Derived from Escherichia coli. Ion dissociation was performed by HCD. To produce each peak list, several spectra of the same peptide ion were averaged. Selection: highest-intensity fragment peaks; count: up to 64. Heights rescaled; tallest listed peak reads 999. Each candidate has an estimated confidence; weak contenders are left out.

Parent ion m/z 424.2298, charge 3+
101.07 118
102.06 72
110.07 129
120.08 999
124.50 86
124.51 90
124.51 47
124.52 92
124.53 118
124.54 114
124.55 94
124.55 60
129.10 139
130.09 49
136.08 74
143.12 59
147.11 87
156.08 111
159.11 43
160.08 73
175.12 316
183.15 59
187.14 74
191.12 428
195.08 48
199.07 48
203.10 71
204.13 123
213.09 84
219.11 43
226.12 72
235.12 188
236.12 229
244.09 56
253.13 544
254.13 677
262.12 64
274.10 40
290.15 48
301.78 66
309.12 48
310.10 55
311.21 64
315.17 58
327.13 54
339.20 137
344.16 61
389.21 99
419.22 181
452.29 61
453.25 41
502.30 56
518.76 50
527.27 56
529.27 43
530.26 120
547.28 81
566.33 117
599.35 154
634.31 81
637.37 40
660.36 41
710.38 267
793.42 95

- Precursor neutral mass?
  1269.668 Da, from (m/z − 1.00728) × 3.

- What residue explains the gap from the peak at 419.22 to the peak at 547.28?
  The spacing comes out at 128.06. That corresponds to glutamine (Q), residue mass 128.06.

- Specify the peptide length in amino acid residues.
  13 amino acid residues.

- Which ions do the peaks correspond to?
  147.11 [y1+ +K] | 204.13 [y2+ +G] | 419.22 [y4+ +SQ] | 547.28 [y5+ +Q] | 634.31 [y6+ +S] | 339.20 [b4+] | 452.29 [b5+ +L] | 566.33 [b6+ +N] | 637.37 [b7+ +A] | 129.10 [y1-H2O+] | 130.09 [y1-NH3+] | 315.17 [y3-NH3+] | 529.27 [y5-H2O+] | 530.26 [y5-NH3+] | 183.15 [a2+] | 311.21 [a4+] | 101.07 [imm. Q]

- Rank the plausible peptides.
  LPAGLNASQSQGK - secure, 99%

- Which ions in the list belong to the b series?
  b4, b5, b6 and b7.

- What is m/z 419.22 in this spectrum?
  m/z 419.22 represents y4+, namely the last 4 residues (SQGK), charge 1+.

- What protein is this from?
  Ferric enterobactin-binding periplasmic protein FepB (fepB, P0AEL6), residues 229 to 241.